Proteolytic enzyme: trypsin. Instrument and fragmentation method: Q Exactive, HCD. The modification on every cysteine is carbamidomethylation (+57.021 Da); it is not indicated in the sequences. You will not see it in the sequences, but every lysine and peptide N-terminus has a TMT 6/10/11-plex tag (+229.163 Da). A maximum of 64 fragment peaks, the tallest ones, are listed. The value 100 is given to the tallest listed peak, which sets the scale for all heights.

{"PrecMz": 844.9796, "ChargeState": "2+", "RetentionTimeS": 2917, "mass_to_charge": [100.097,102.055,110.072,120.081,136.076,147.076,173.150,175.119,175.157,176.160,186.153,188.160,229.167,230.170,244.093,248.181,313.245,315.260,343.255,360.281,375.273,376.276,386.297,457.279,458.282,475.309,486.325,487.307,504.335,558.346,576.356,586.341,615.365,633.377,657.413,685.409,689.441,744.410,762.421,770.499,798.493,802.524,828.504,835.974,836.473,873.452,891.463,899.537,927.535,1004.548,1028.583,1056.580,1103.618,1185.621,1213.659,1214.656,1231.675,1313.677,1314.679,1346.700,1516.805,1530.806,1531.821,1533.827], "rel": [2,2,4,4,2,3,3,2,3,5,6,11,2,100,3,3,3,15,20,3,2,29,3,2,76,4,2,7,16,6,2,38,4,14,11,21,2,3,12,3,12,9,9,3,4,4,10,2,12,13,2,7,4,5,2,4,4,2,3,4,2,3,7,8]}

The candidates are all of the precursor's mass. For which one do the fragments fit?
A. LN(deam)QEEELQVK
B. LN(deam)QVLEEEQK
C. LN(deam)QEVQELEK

Option B: LN(deam)QVLEEEQK. Matched b and y ions per candidate: 8 for A, 18 for B and 8 for C.

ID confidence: almost certain
Identified fragments:
- 102.055: imm. E
- 230.170: whole tag
- 244.093: int. N(deam)Q
- 315.260: a1
- 343.255: b1
- 376.276: y1
- 458.282: b2
- 486.325: y2-18
- 487.307: y2-17
- 504.335: y2
- 558.346: a3
- 586.341: b3
- 615.365: y3-18
- 633.377: y3
- 657.413: a4
- 685.409: b4
- 744.410: y4-18
- 762.421: y4
- 770.499: a5
- 798.493: b5
- 835.974: precursor-18(2+)
- 836.473: precursor-17(2+)
- 873.452: y5-18
- 891.463: y5
- 899.537: a6
- 927.535: b6
- 1004.548: y6
- 1028.583: a7
- 1056.580: b7
- 1103.618: y7
- 1185.621: b8
- 1213.659: y8-18
- 1214.656: y8-17
- 1231.675: y8
- 1313.677: b9
- 1314.679: b9 M+1
- 1346.700: y9